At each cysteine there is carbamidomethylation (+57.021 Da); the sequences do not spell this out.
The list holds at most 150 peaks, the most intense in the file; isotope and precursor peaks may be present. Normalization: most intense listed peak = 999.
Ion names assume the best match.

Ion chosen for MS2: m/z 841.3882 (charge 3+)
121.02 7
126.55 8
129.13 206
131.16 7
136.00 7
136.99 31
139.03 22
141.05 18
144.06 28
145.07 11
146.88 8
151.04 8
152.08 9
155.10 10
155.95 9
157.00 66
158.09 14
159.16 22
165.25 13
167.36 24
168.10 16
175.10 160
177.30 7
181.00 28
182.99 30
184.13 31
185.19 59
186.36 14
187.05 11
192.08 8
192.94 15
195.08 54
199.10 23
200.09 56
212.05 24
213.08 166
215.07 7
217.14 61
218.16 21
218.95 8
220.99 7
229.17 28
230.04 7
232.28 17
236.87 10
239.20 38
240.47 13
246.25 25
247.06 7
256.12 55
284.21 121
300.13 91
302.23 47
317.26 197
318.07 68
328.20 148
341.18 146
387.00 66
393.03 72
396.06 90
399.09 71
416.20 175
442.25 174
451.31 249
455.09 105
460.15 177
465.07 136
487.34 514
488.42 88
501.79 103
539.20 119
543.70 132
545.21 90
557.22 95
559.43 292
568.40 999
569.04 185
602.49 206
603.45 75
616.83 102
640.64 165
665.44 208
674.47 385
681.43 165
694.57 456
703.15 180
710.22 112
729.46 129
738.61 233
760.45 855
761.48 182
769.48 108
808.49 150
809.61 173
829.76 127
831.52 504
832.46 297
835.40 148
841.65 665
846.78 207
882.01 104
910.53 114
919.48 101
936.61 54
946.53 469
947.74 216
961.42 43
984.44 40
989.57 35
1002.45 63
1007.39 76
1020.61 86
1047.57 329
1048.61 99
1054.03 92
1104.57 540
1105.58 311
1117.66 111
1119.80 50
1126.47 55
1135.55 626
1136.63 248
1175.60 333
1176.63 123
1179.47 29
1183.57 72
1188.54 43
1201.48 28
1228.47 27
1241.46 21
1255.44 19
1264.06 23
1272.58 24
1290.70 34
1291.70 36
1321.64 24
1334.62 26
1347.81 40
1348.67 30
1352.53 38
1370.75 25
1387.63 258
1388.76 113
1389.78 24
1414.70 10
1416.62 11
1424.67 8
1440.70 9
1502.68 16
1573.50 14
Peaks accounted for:
* 159.16 = y3++
* 175.10 = y1
* 229.17 = y2-NH3
* 246.25 = y2
* 300.13 = y3-NH3 or a3
* 317.26 = y3
* 328.20 = b3
* 341.18 = b6++
* 416.20 = y4 or y9++
* 487.34 = y5
* 488.42 = y5 isotope
* 568.40 = b10++
* 602.49 = y6
* 603.45 = y6 isotope
* 616.83 = b11++
* 665.44 = b12-H2O++
* 674.47 = b12++
* 681.43 = b6
* 694.57 = y15++
* 703.15 = b21+++
* 710.22 = b13++
* 729.46 = b14-H2O++
* 738.61 = b14++
* 760.45 = y8
* 761.48 = y8 isotope
* 831.52 = y9
* 832.46 = y9 isotope
* 835.40 = precursor-H2O+++
* 846.78 = b16++
* 882.01 = b17++
* 910.53 = b18++
* 919.48 = b8
* 946.53 = y10
* 1002.45 = b9-H2O
* 1020.61 = b9 or y21-H2O++
* 1047.57 = y11
* 1048.61 = y11 isotope
* 1054.03 = b21++
* 1104.57 = y12
* 1105.58 = y12 isotope
* 1135.55 = b10
* 1136.63 = b10 isotope
* 1175.60 = y13
* 1176.63 = y13 isotope
* 1188.54 = y24-H2O++
* 1272.58 = y14-H2O
* 1290.70 = y14
* 1387.63 = y15
* 1388.76 = y15 isotope
* 1502.68 = y16
Candidate: KAQHTDHTTDPDAGTDAGTDAVAAR [confident]
Modifications: none
Chemical formula: C101H160N34O42
Share of listed intensity explained: 64%
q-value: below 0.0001
Protein: Adenylate cyclase, putative (MSMEG_4302, A0R091)
Location: 384-408
Taxon: Mycolicibacterium smegmatis
Stretches of unproven order: K1-Q3, H4-D6, H7-T8

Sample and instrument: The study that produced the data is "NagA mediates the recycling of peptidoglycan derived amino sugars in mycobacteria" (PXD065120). This one is from Mycolicibacterium smegmatis. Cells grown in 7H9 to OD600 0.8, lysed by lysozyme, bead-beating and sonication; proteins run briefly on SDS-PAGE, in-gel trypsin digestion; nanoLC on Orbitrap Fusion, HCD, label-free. Experimental condition: material: whole cells; medium: Middlebrook 7H9; time: mid-exponential phase (OD600 0.8); genotype: wild type. The proteins were cleaved with trypsin. What were the spectra measured on? Orbitrap Fusion. Fragment m/z values are accurate only to about 0.5.